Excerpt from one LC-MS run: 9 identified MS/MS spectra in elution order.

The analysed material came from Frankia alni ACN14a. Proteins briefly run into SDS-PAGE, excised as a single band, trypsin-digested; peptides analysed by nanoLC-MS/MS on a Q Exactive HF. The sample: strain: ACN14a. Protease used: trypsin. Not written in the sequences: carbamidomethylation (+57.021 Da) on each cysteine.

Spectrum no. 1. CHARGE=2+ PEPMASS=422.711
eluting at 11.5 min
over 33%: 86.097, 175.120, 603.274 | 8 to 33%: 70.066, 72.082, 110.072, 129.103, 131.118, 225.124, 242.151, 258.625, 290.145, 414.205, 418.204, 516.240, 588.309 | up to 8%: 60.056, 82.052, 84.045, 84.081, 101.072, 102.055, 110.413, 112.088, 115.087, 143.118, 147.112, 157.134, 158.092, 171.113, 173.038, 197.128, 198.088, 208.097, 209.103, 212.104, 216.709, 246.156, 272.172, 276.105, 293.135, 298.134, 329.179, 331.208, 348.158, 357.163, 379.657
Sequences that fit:
- LQSPEDR (confidence 0.95)
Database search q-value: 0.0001 | From protein: Succinate dehydrogenase iron-sulfur subunit (sdhB, Q0RRH0) | Observed mass: 843.407 Da
Fragment ions: 175.120 y1, 290.145 y2, 516.240 y4, 258.625 y4(2+), 603.274 y5, 242.151 b2, 329.179 b3, 158.092 y1-NH3, 293.135 y5-H2O(2+), 357.163 y6-H2O(2+), 225.124 b2-NH3, 414.205 precursor-NH3(2+), 70.066 immonium P, 84.045 immonium E-H2O, 86.097 immonium L/I, 101.072 immonium Q, 102.055 immonium E, 112.088 immonium R-NH3

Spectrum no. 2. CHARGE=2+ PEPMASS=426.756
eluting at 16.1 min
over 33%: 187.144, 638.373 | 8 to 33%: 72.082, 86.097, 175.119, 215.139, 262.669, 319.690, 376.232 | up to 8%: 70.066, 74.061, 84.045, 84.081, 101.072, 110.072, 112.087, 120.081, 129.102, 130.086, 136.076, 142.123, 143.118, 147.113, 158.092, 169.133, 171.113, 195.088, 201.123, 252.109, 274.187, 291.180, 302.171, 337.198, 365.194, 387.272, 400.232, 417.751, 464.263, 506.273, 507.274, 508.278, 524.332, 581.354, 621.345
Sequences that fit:
- TLGGHIVR (confidence 0.99)
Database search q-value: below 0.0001 | From protein: 3-(3-hydroxy-phenyl)propionate hydroxylase, FAD/NAD(P)-binding (FRAAL2325, Q0RNB5) | Observed mass: 851.497 Da
Fragment ions: 175.119 y1, 274.187 y2, 387.272 y3, 524.332 y4, 262.669 y4(2+), 581.354 y5, 291.180 y5(2+), 638.373 y6, 319.690 y6(2+), 376.232 y7(2+), 215.139 b2, 158.092 y1-NH3, 621.345 y6-NH3, 74.061 a1, 187.144 a2, 417.751 precursor-H2O(2+), 143.118 LG-CO internal, 171.113 LG internal, 195.088 GH internal, 252.109 GGH internal, 365.194 LGGH internal, 72.082 immonium V, 86.097 immonium L/I, 110.072 immonium H, 112.087 immonium R-NH3

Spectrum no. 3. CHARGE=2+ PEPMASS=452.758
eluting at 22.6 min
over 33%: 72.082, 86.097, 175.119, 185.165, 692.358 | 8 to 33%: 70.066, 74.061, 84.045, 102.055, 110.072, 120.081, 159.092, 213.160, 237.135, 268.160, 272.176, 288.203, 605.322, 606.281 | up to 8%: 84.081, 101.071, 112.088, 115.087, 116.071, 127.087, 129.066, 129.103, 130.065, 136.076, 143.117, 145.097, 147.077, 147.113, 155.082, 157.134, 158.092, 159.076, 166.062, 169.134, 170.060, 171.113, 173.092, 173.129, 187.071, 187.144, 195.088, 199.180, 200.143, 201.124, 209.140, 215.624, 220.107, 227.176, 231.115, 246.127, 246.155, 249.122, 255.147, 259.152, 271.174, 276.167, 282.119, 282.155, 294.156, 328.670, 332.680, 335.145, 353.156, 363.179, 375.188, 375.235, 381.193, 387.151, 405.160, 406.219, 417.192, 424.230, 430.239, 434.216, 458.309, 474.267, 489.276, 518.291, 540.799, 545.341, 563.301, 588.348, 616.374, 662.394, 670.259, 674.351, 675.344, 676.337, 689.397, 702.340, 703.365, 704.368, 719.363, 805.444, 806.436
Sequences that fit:
- VLSSTEIR (confidence 0.99)
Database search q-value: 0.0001 | From protein: Riboflavin biosynthesis protein (ribF, Q0RDS9) | Observed mass: 903.501 Da
Fragment ions: 175.119 y1, 288.203 y2, 518.291 y4, 605.322 y5, 692.358 y6, 805.444 y7, 213.160 b2, 158.092 y1-NH3, 271.174 y2-NH3, 674.351 y6-H2O, 185.165 a2, 173.129 LS-CO internal, 201.124 LS internal, 405.160 SSTE internal, 72.082 immonium V, 74.061 immonium T, 84.045 immonium E-H2O, 86.097 immonium L/I, 102.055 immonium E, 112.088 immonium R-NH3

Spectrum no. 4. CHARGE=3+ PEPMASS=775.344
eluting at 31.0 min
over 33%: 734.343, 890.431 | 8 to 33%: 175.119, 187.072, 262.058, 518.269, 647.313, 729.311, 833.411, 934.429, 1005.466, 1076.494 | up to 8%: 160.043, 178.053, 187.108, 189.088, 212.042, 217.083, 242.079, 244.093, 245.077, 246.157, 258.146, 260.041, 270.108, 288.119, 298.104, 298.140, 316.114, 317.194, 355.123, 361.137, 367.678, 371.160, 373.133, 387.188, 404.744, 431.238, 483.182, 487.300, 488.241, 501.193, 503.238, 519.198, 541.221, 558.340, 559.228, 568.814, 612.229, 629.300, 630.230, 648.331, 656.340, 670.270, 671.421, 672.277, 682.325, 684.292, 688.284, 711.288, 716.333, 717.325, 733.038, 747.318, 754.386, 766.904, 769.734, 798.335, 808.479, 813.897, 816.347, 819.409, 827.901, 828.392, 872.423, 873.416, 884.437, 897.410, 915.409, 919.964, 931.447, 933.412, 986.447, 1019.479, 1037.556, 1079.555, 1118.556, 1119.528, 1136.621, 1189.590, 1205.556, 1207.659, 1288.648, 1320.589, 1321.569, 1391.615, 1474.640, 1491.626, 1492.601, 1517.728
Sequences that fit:
- GSDTGTEVSVADEGEGVSESNAAR (confidence 0.99)
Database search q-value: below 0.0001 | From protein: histidine kinase (FRAAL5212, Q0RFA2) | Observed mass: 2323.010 Da
Fragment ions: 175.119 y1, 246.157 y2, 317.194 y3, 431.238 y4, 518.269 y5, 647.313 y6, 734.343 y7, 367.678 y7(2+), 833.411 y8, 890.431 y9, 1019.479 y10, 1076.494 y11, 1205.556 y12, 1320.589 y13, 1391.615 y14, 361.137 b4, 519.198 b6, 747.318 b8, 933.412 b10, 1491.626 b16, 629.300 y6-H2O, 716.333 y7-H2O, 717.325 y7-NH3, 872.423 y9-H2O, 873.416 y9-NH3, 242.079 b3-H2O, 501.193 b6-H2O, 630.230 b7-H2O, 729.311 b8-H2O, 816.347 b9-H2O, 915.409 b10-H2O, 986.447 b11-H2O, 187.072 AD internal, 187.108 VS internal, 189.088 DT-CO internal, 217.083 DT internal, 244.093 GEG internal, 245.077 DE internal, 258.146 SVA internal, 270.108 GTE-H2O internal, 288.119 GTE internal, 298.104 ADE-H2O internal, 316.114 ADE internal, 387.188 GTEV internal

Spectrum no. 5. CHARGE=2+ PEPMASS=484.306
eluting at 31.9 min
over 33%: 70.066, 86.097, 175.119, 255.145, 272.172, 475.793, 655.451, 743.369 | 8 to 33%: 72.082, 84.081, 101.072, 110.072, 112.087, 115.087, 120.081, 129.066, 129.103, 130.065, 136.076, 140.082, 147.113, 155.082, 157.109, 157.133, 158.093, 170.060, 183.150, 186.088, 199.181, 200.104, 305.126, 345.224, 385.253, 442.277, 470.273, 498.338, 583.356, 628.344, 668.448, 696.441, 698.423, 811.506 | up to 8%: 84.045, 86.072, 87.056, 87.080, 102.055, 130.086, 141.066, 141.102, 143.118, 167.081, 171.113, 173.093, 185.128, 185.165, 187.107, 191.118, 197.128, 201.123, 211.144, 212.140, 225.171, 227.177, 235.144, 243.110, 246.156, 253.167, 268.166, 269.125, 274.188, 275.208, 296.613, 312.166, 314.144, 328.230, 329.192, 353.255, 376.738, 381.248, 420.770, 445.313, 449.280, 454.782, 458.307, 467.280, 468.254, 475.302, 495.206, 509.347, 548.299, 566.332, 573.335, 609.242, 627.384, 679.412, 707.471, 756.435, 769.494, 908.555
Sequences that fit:
- RLAELLPR (confidence 0.99)
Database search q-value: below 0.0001 | From protein: Oxidoreductase (FRAAL2452, Q0RMZ5) | Observed mass: 966.597 Da
Fragment ions: 175.119 y1, 272.172 y2, 385.253 y3, 498.338 y4, 627.384 y5, 698.423 y6, 811.506 y7, 470.273 b4, 583.356 b5, 696.441 b6, 157.109 y1-H2O, 158.093 y1-NH3, 255.145 y2-NH3, 253.167 b2-NH3, 566.332 b5-NH3, 679.412 b6-NH3, 442.277 a4, 668.448 a6, 475.302 precursor-H2O(2+), 475.793 precursor-NH3(2+), 157.133 LA-CO internal, 183.150 LP-CO internal, 185.128 LA internal, 199.181 LL-CO internal, 211.144 LP internal, 227.177 LL internal, 70.066 immonium P, 84.045 immonium E-H2O, 86.097 immonium L/I, 102.055 immonium E, 112.087 immonium R-NH3

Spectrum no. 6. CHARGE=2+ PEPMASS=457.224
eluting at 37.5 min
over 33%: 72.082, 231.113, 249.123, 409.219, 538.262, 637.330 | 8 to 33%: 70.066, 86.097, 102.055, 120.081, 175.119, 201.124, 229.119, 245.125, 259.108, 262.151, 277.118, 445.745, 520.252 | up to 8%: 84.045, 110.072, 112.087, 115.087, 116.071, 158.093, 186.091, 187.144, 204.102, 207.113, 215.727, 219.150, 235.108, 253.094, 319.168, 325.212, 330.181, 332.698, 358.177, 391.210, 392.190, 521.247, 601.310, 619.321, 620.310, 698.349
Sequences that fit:
- EFVEFSR (confidence 0.99)
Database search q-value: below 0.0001 | From protein: Phytanoyl-CoA dioxygenase family protein (FRAAL6244, Q0RCF8) | Observed mass: 912.433 Da
Fragment ions: 175.119 y1, 262.151 y2, 409.219 y3, 538.262 y4, 637.330 y5, 319.168 y5(2+), 277.118 b2, 158.093 y1-NH3, 245.125 y2-NH3, 391.210 y3-H2O, 392.190 y3-NH3, 520.252 y4-H2O, 619.321 y5-H2O, 620.310 y5-NH3, 259.108 b2-H2O, 358.177 b3-H2O, 102.055 a1, 249.123 a2, 201.124 VE-CO internal, 207.113 FS-CO internal, 229.119 VE internal, 235.108 FS internal, 72.082 immonium V, 84.045 immonium E-H2O, 112.087 immonium R-NH3, 120.081 immonium F

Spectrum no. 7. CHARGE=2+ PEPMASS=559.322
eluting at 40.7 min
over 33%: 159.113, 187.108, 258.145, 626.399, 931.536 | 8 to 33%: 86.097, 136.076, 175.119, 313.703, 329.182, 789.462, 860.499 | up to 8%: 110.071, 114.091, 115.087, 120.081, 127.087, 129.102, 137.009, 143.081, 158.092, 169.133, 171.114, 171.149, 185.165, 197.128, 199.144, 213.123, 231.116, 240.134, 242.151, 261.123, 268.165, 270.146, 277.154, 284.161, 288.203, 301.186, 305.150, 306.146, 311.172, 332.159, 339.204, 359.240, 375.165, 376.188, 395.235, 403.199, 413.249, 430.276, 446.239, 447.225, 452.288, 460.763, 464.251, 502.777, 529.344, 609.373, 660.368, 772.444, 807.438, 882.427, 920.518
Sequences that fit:
- SVAAYPVAALR (confidence 0.99)
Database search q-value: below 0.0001 | From protein: Glycine dehydrogenase (decarboxylating) (gcvP, Q0RBX3) | Observed mass: 1116.629 Da
Fragment ions: 175.119 y1, 288.203 y2, 359.240 y3, 430.276 y4, 529.344 y5, 626.399 y6, 313.703 y6(2+), 789.462 y7, 395.235 y7(2+), 860.499 y8, 931.536 y9, 187.108 b2, 258.145 b3, 329.182 b4, 158.092 y1-NH3, 413.249 y4-NH3, 609.373 y6-NH3, 240.134 b3-H2O, 311.172 b4-H2O, 159.113 a2, 301.186 a4, 115.087 AA-CO internal, 143.081 AA internal, 169.133 PV-CO internal, 171.114 VA internal, 197.128 PV internal, 242.151 VAA internal, 261.123 YP internal, 268.165 PVA internal, 306.146 AAY internal, 332.159 AYP internal, 339.204 PVAA internal, 403.199 AAYP internal, 452.288 PVAAL internal, 86.097 immonium L/I, 136.076 immonium Y

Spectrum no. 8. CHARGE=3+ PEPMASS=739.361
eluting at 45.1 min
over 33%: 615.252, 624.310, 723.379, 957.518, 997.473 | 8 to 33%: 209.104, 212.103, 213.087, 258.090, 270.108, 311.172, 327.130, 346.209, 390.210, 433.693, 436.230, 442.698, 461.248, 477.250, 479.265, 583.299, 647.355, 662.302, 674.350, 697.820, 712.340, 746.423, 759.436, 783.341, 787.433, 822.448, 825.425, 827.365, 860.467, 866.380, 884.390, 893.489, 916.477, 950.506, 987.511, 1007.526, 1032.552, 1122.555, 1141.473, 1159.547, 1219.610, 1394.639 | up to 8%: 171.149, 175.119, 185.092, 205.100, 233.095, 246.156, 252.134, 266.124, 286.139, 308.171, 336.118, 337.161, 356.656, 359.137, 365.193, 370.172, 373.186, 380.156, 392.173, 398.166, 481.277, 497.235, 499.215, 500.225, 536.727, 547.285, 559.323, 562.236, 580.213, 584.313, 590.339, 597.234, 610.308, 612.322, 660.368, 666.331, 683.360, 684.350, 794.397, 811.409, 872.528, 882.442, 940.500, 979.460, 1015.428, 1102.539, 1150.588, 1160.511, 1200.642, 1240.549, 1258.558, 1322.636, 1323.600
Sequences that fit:
- AVHGAFELGDPDGGAVVYAGTGR (confidence 0.99)
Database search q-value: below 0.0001 | From protein: Aspartokinase (ask, Q0RT24) | Observed mass: 2215.061 Da
Fragment ions: 175.119 y1, 390.210 y4, 461.248 y5, 624.310 y6, 723.379 y7, 822.448 y8, 893.489 y9, 950.506 y10, 1007.526 y11, 1122.555 y12, 1219.610 y13, 610.308 y13(2+), 308.171 b3, 365.193 b4, 436.230 b5, 583.299 b6, 712.340 b7, 825.425 b8, 882.442 b9, 997.473 b10, 1323.600 b14, 662.302 b14(2+), 1394.639 b15, 697.820 b15(2+), 373.186 y4-NH3, 979.460 b10-H2O, 684.350 a7, 270.108 GDP internal, 286.139 LGD internal, 327.130 PDGG internal, 398.166 PDGGA internal, 497.235 PDGGAV internal
Likely interfering peptide: AHGAYDPATMGSVPNVGLMAQK (3+), giving 209.104 b2, 266.124 b3, 337.161 b4, 346.209 y3, 477.250 y4, 500.225 b5, 615.252 b6, 647.355 y6, 746.423 y7, 783.341 b8, 860.467 y8, 884.390 b9, 957.518 y9, 1015.428 b10, 1200.642 y12, 1258.558 b13

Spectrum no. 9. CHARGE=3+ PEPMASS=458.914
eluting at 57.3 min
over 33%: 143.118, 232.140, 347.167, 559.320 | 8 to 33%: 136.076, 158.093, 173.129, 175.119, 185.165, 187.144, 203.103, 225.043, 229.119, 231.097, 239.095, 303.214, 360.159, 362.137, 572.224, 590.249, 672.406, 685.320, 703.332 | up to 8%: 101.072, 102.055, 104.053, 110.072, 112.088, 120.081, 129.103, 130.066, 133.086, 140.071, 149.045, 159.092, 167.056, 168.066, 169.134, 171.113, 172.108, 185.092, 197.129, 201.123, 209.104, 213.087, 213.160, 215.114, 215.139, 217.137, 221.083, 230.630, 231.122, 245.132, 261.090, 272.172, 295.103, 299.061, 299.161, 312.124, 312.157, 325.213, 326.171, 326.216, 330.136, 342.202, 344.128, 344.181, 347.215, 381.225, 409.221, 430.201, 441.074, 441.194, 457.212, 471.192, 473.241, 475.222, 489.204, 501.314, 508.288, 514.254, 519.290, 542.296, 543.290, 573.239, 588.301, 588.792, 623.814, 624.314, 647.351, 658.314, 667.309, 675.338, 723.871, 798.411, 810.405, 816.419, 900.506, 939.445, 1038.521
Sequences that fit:
- TEMLDLIVIDGR (confidence 0.99)
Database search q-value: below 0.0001 | From protein: succinate dehydrogenase (sdhA, Q0RE27) | Observed mass: 1373.720 Da
Fragment ions: 175.119 y1, 232.140 y2, 347.167 y3, 230.630 y4(2+), 559.320 y5, 672.406 y6, 231.097 b2, 362.137 b3, 475.222 b4, 590.249 b5, 703.332 b6, 816.419 b7, 158.093 y1-NH3, 215.114 y2-NH3, 542.296 y5-NH3, 213.087 b2-H2O, 344.128 b3-H2O, 457.212 b4-H2O, 685.320 b6-H2O, 798.411 b7-H2O, 203.103 a2, 675.338 a6, 185.165 IV-CO internal, 201.123 LD-CO internal, 213.160 IV internal, 217.137 ML-CO internal, 229.119 LD internal, 245.132 ML internal, 261.090 EM internal, 342.202 LDL internal, 360.159 MLD internal, 473.241 MLDL internal, 489.204 EMLD internal, 102.055 immonium E, 104.053 immonium M, 112.088 immonium R-NH3